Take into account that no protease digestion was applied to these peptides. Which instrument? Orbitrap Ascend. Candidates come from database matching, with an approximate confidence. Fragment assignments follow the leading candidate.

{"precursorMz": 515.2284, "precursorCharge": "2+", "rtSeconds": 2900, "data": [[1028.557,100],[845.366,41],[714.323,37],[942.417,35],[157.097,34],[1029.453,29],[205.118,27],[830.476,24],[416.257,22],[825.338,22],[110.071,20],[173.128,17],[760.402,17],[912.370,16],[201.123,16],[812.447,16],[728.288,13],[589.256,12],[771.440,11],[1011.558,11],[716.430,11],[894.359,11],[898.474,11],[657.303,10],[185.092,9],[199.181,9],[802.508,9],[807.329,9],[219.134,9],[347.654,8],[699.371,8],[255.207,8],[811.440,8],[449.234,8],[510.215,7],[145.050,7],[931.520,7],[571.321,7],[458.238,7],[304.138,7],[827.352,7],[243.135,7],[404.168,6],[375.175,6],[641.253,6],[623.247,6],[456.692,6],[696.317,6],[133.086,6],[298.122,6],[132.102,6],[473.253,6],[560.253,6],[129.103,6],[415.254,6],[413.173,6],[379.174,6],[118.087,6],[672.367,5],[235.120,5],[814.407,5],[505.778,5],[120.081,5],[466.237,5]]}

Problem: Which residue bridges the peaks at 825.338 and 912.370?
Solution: gap=87.032; residue=serine (S); residue mass=87.032

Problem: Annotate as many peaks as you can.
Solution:
110.071,immonium H
118.087,y1+
157.097,a2+
185.092,b2+
205.118,y2+
235.120,internal-PH
298.122,b3-H2O+
304.138,b6++
347.654,b7++
379.174,internal-GPHS
404.168,b8-H2O++
413.173,b8++
456.692,b9++
560.253,y5+
589.256,b6-H2O+
657.303,y6+
696.317,y7-H2O+
714.323,y7+
807.329,b8-H2O+
825.338,b8+
827.352,y8-H2O+
845.366,y8+
894.359,b9-H2O+
912.370,b9+
942.417,y9+
1029.453,precursor+

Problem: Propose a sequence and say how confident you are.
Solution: SPMGPHSMSV 0.99

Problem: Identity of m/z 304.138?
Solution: m/z 304.138 is labelled b6++, which refers to the first 6 residues (SPMGPH), charge 2+.

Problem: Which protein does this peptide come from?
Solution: Retinoic acid receptor RXR-alpha (RXRA, P19793), residues 70 to 79.

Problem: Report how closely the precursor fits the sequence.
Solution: Using the theoretical m/z of 515.2282, one obtains an error of +0.3 ppm.